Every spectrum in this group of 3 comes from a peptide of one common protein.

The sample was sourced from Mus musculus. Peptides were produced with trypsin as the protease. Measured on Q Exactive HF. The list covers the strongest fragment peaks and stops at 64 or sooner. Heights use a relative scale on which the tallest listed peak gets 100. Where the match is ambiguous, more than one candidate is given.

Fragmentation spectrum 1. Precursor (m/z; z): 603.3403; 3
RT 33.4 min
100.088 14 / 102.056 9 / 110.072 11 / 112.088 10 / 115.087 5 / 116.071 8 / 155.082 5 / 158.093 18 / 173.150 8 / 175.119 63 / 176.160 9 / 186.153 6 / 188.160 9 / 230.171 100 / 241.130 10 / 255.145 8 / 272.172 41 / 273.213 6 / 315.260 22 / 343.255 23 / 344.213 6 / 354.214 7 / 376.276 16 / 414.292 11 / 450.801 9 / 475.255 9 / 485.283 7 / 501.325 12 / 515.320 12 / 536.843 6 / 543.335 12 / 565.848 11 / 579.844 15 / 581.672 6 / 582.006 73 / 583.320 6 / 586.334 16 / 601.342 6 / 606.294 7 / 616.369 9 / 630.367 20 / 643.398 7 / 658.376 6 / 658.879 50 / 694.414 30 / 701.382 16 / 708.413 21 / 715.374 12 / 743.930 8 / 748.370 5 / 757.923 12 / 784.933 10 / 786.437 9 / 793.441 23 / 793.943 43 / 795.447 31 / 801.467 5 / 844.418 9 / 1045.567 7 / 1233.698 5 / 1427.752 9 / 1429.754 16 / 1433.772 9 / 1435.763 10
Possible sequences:
1) [+229.1629]-LAEK[+229.1629]EETGVAM[+15.9949]R	99%
Peak identities: 102.06 immonium E | 112.09 immonium R-NH3 | 158.09 y1-NH3 | 175.12 y1 | 230.17 tag ion | 315.26 a1 | 343.26 b1 | 414.29 b2 | 450.80 b4^2 | 485.28 y5-CH4SO | 515.32 b5^2 | 543.34 b3 | 579.84 b6^2 | 582.01 parent-CH4SO^3 | 586.33 y6-CH4SO | 630.37 b7^2 | 658.88 b8^2 | 708.41 b9^2 | 715.37 y7-CH4SO | 743.93 b10^2 | 844.42 y8-CH4SO

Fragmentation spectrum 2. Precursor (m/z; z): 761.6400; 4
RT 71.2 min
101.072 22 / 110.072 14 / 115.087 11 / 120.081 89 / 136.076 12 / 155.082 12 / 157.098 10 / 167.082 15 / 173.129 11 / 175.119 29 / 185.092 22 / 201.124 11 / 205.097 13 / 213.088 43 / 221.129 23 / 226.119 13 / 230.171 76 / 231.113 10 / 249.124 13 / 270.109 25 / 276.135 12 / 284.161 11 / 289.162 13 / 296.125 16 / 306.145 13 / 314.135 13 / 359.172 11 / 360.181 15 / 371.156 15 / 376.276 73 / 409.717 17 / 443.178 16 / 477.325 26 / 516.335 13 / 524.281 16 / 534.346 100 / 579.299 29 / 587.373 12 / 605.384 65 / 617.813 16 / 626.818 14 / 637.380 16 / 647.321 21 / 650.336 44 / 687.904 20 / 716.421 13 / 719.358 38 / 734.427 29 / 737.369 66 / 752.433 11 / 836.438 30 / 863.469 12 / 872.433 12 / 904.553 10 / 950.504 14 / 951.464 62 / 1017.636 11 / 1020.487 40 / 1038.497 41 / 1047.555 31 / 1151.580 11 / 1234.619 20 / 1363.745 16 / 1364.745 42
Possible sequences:
1) [+229.1629]-GYEASVDSLTFGAVTGPDPSEEAGTK[+229.1629]	99%
Peak identities: 120.08 immonium F | 136.08 immonium Y | 155.08 internal GP | 157.10 internal PS-CO | 167.08 internal PS-H2O | 173.13 internal SL-CO | 185.09 internal PS | 201.12 internal SL | 205.10 internal FG | 213.09 internal PD | 221.13 internal TF-CO | 230.17 tag ion | 231.11 internal TF-H2O | 249.12 internal TF | 270.11 internal GPD | 276.14 internal FGA | 296.13 internal PSE-H2O | 306.15 internal TFG | 314.14 internal PSE | 371.16 internal TGPD | 376.28 y1 | 443.18 internal PSEE | 477.33 y2 | 516.34 y3-H2O | 524.28 y8^2 | 534.35 y3 | 579.30 b3 | 587.37 y4-H2O | 605.38 y4 | 650.34 b4 | 716.42 y5-H2O | 719.36 b5-H2O | 734.43 y5 | 737.37 b5 | 836.44 b6 | 863.47 y6 | 950.50 y7 | 951.46 b7 | 1020.49 b8-H2O | 1038.50 b8 | 1047.56 y8 | 1151.58 b9 | 1234.62 b10-H2O

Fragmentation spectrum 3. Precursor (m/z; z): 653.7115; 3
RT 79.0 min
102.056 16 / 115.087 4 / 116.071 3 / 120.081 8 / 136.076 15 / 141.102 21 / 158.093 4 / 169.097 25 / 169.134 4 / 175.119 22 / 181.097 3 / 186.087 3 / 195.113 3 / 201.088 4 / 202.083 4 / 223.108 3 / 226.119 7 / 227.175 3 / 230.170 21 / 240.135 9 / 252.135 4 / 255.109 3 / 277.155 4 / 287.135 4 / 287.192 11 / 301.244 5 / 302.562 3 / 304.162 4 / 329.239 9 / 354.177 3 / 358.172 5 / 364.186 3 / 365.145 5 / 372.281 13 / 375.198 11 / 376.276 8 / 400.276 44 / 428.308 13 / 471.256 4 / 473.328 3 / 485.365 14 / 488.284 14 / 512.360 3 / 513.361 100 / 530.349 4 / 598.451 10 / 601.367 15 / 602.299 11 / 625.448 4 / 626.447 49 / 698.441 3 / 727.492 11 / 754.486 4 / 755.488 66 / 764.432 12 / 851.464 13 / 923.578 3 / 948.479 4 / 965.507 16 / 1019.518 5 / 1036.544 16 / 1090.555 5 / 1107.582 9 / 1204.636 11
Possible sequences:
1) [+229.1629]-GLLIEPAANSYLLAER	99%
Peak identities: 102.06 immonium E | 136.08 immonium Y | 141.10 internal PA-CO | 158.09 y1-NH3 | 169.10 internal PA | 175.12 y1 | 186.09 internal AN | 201.09 internal AE | 202.08 internal NS | 227.18 internal LL | 230.17 tag ion | 240.14 internal PAA | 277.16 internal YL | 287.14 y2-NH3 | 287.19 b1 | 304.16 y2 | 354.18 internal PAAN | 358.17 y3-NH3 | 364.19 internal SYL | 365.15 internal NSY | 372.28 a2 | 375.20 y3 | 400.28 b2 | 471.26 y4-NH3 | 485.37 a3 | 488.28 y4 | 513.36 b3 | 598.45 a4 | 601.37 y5 | 626.45 b4 | 727.49 a5 | 755.49 b5 | 764.43 y6 | 851.46 y7 | 923.58 b7 | 948.48 y8-NH3 | 965.51 y8 | 1019.52 y9-NH3 | 1036.54 y9 | 1090.56 y10-NH3 | 1107.58 y10 | 1204.64 y11

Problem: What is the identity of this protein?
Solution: Protein-glutamine gamma-glutamyltransferase 2 (Tgm2, P21981).

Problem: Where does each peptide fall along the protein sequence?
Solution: GYEASVDSLTFGAVTGPDPSEEAGTK (49-74), LAEKEETGVAMR (465-476), GLLIEPAANSYLLAER (564-579).

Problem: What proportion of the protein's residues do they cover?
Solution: The peptides cover 54 of the 686 residues, i.e. 8%.